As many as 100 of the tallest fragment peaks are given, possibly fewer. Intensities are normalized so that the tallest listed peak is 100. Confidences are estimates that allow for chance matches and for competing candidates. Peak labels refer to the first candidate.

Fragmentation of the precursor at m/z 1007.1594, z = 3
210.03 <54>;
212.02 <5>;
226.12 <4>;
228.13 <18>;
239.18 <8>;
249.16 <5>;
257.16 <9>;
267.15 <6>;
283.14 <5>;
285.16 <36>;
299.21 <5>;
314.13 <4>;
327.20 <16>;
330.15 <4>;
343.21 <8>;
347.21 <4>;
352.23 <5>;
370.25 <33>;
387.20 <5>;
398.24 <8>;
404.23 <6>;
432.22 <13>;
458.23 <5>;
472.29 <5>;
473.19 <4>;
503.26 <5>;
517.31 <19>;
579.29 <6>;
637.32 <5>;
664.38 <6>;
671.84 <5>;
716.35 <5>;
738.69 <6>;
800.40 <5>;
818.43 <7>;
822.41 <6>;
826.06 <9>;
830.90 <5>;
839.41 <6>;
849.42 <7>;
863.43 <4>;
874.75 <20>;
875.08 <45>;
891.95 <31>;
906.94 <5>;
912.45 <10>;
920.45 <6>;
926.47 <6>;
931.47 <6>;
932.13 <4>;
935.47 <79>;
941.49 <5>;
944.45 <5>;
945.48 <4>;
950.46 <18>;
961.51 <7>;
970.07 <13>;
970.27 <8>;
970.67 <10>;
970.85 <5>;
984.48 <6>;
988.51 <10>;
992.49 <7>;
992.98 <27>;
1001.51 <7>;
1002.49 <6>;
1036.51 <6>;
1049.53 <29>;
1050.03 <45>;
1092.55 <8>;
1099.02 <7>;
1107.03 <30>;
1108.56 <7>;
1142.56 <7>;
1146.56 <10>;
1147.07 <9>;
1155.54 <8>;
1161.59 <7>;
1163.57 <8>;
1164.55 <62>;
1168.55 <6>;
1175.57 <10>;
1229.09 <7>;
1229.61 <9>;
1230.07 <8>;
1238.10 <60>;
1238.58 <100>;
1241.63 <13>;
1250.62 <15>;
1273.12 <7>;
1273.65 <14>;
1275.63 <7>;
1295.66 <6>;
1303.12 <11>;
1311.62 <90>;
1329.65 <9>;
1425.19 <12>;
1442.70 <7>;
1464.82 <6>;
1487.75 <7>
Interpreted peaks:
b3 228.13
a4 257.16
b4-18 267.15
b4 285.16
a5 370.25
b5 398.24
b16-18^2 830.90
y15^2 891.95
y16-18^2 926.47
y16^2 935.47
y25^3 950.46
y17-17^2 984.48
y17^2 992.98
y18^2 1049.53
y18^2+i 1050.03
y19^2 1107.03
y20-18^2 1155.54
y20^2 1164.55
y21-18^2 1229.09
y21^2 1238.10
y22-17^2 1303.12
y22^2 1311.62
y25^2 1425.19
Call: GIGGIFFDDLDSPSKEEVFRFVQSCAR
Match confidence: 90%
Molecular formula: C135H203N35O42S
Theoretical neutral mass: 3018.4546 Da
Error: +0.6 ppm
Intensity explained: 46%
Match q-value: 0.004
Taxon: Homo sapiens
Precursor neutral mass: 3018.456 Da
Stretches of unproven order: G1-I2, P13-R27

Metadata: Species listed for the study: Homo sapiens and Mus musculus. The digesting enzyme was trypsin. The peptides were measured on Q Exactive.